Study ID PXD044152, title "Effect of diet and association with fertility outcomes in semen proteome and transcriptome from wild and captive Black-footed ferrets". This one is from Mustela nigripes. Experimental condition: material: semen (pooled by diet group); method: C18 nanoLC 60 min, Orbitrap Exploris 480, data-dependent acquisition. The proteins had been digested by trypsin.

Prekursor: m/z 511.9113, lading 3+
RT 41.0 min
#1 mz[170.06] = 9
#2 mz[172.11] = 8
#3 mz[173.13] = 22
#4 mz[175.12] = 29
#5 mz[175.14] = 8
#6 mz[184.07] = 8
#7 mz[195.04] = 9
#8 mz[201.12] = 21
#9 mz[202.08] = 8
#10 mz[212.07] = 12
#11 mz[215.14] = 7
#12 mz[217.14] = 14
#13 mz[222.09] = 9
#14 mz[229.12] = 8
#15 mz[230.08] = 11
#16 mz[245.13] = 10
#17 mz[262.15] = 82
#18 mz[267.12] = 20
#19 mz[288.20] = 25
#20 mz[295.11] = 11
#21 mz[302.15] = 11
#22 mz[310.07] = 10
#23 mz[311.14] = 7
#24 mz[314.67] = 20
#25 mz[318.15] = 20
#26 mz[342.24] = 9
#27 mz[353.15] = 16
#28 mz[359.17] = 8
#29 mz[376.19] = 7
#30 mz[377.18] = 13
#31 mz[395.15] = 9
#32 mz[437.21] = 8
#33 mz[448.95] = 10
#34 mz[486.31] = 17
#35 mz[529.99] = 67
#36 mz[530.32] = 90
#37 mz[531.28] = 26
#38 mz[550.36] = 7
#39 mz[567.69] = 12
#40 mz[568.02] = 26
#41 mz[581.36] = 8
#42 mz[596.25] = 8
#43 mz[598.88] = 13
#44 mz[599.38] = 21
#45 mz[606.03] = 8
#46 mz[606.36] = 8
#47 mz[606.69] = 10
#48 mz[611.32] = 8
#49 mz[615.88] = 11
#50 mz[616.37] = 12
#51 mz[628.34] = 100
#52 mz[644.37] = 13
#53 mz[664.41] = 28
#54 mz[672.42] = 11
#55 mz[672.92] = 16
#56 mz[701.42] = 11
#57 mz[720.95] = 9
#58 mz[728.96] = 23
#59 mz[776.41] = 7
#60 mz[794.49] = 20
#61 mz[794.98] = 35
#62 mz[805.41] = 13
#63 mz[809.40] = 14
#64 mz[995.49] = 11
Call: MYFPGYFPNELR
Confidence in the match: 99%
Precursor mass error: -0.1 ppm
Backbone bonds with an ion: 7 of 11
Matched peaks: 175.12: y1 | 288.20: y2 | 531.28: y4 | 628.34: y5 | 314.67: y5²⁺ | 995.49: y8 | 295.11: b2 | 596.25: b5 | 611.32: y5-NH3 | 267.12: a2 | 302.15: int. FPG | 318.15: int. PGY | 359.17: int. FPN